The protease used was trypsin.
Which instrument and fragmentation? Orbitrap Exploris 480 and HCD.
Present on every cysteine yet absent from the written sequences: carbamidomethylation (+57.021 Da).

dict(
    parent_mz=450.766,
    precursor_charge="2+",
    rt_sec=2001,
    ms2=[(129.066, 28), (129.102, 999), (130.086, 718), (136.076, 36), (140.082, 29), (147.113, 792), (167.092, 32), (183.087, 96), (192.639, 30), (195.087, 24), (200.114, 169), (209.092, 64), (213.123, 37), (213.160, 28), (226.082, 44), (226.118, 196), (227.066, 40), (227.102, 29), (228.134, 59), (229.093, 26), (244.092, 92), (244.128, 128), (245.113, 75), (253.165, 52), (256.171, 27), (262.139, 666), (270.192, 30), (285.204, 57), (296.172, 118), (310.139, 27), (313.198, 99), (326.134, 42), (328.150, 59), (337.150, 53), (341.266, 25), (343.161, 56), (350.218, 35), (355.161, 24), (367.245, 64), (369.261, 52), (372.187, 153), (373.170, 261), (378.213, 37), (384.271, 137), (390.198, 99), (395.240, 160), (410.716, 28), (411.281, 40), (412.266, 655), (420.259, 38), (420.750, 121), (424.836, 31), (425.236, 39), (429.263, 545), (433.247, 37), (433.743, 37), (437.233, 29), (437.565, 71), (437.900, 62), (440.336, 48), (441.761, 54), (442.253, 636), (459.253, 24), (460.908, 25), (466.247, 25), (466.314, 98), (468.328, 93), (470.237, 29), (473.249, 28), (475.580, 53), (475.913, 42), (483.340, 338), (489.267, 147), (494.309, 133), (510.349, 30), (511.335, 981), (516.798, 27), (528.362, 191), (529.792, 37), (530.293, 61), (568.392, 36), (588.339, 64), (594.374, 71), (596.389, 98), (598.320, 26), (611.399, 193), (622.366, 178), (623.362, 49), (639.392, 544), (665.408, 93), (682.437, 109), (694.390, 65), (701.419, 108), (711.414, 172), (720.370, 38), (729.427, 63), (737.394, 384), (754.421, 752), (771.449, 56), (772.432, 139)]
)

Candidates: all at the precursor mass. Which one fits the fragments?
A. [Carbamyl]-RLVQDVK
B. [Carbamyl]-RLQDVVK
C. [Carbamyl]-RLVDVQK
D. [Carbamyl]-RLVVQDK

The peptide is [Carbamyl]-RLVVQDK (D).

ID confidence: good
Identified fragments: y1-18 = 129.102, b4 = 511.335, y1 = 147.113, b6 = 754.421, y1-17 = 130.086, y2 = 262.139, b3 = 412.266, parent-17^2 = 442.253, b5 = 639.392, b6-17 = 737.394, a4 = 483.340, y3-17 = 373.170, a5 = 611.399, b5-17 = 622.366, b1 = 200.114, b3-17 = 395.240, y3-18 = 372.187, y4 = 489.267, a3 = 384.271, b4-17 = 494.309, y2-18 = 244.128, b2-17 = 296.172, y6 = 701.419, b2 = 313.198, y3 = 390.198, QD internal = 244.092, y2-17 = 245.113, y5 = 588.339, VQ internal = 228.134, a2 = 285.204, VQD internal = 343.161, parent-18^2 = 441.761, LV internal = 213.160, b4^2 = 256.171